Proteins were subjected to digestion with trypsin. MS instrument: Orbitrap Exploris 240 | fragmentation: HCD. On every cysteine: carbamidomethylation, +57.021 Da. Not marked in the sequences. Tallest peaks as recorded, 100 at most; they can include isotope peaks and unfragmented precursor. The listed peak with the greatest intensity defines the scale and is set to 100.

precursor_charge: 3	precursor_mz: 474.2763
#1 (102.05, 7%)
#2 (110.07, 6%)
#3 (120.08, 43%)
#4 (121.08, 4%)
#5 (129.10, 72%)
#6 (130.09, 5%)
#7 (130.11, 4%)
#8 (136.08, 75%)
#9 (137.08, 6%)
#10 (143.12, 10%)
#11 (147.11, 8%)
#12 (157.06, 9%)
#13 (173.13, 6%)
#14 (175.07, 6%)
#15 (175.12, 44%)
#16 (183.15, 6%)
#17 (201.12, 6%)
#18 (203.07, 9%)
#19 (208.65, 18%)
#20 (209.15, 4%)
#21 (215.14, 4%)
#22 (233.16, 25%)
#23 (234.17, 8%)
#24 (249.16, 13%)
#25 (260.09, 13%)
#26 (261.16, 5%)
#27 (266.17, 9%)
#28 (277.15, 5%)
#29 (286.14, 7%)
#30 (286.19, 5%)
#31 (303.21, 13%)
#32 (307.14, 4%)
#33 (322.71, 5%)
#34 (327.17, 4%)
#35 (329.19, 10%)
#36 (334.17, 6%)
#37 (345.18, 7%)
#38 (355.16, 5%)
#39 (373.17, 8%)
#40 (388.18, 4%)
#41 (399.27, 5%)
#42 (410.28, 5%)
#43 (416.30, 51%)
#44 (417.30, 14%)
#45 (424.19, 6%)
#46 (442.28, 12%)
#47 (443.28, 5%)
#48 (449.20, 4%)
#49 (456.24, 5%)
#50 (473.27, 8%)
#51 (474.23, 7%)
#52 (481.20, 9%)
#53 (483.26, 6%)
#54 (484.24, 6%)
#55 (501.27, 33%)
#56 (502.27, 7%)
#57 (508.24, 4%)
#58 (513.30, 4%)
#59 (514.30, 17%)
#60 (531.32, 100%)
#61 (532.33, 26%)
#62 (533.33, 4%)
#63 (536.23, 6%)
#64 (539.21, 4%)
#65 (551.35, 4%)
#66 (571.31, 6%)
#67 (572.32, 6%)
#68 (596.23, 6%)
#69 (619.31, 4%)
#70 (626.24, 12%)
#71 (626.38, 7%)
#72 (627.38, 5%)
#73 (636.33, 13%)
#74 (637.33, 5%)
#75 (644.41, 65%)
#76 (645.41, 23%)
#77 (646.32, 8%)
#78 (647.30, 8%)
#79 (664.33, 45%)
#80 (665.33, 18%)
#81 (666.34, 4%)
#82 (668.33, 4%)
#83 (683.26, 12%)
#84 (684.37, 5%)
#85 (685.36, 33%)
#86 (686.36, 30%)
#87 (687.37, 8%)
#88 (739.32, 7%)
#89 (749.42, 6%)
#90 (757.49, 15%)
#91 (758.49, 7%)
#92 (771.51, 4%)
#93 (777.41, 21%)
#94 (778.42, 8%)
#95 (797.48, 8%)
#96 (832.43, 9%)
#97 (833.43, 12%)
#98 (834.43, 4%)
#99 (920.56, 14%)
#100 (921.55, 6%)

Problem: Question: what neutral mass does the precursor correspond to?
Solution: 1419.807 Da, where the mass equals 3 times (m/z − 1.00728).

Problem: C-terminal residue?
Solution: It is arginine (R).

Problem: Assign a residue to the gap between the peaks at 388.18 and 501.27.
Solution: The gap amounts to 113.09; the matching residue is leucine or isoleucine (L/I) at residue mass 113.08.

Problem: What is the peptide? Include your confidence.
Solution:
* KSDGIYIIN[+0.9840]LKR - 99%

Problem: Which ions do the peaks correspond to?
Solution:
  136.08 imm Y
  137.08 imm Y iso1
  175.07 internal-SD-CO
  175.12 y1
  203.07 internal-SD
  208.65 y3^2+
  209.15 y3^2+ iso1
  249.16 internal-IY-CO
  260.09 internal-SDG
  266.17 y4^2+
  277.15 internal-IY
  286.14 internal-DGI
  286.19 y2-NH3
  303.21 y2
  322.71 y5^2+
  334.17 internal-GIY
  373.17 internal-SDGI
  388.18 b4
  399.27 y3-NH3
  416.30 y3
  417.30 y3 iso1
  449.20 internal-DGIY
  473.27 a5
  483.26 b5-H2O
  484.24 b5-NH3
  501.27 b5
  502.27 b5 iso1
  514.30 y4-NH3
  531.32 y4
  532.33 y4 iso1
  533.33 y4 iso2
  636.33 a6
  637.33 a6 iso1
  644.41 y5
  645.41 y5 iso1
  646.32 b6-H2O
  647.30 b6-NH3
  664.33 b6
  665.33 b6 iso1
  666.34 b6 iso2
  749.42 a7
  757.49 y6
  758.49 y6 iso1
  777.41 b7
  778.42 b7 iso1
  920.56 y7
  921.55 y7 iso1

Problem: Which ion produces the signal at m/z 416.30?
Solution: m/z 416.30 represents y3, namely the last 3 residues (LKR), charge 1+.